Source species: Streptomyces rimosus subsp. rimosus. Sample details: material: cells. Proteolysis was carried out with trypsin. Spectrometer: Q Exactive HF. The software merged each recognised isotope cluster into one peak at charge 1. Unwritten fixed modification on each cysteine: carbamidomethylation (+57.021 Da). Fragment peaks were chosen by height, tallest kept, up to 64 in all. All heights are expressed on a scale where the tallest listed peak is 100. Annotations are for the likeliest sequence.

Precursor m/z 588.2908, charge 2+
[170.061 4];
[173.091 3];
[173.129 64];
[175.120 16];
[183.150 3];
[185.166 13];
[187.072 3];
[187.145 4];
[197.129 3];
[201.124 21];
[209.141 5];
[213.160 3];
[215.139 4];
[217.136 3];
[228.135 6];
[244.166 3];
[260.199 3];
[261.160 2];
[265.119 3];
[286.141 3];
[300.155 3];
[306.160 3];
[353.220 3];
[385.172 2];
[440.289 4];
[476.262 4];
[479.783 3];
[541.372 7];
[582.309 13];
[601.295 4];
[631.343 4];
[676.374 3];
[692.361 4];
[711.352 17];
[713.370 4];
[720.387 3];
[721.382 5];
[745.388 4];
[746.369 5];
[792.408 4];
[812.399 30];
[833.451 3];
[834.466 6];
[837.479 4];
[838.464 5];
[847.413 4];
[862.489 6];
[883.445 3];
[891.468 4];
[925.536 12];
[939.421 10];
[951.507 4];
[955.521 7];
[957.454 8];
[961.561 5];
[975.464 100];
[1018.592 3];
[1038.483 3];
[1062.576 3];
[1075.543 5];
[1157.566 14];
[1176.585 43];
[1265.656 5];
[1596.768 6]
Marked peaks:
175.120: y1 +R
306.160: y2 +M
582.309: y4 +YL
711.352: y5 +E
812.399: y6 +T
975.464: y7 +Y
201.124: b2 +TV
957.454: y7-H2O
173.129: a2
265.119: internal YT
Proposed peptide: TVYTEYLMR
Probability correct: 99%
Runners-up: none close
PTMs: none
Precursor error: -1.9 ppm
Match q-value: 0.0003
Protein: Demethylmenaquinone methyltransferase (ubiE3, A0ABY3Z3B0)
Protein positions: 145-153
Order not fixed by the main ion series: T1-V2, Y6-L7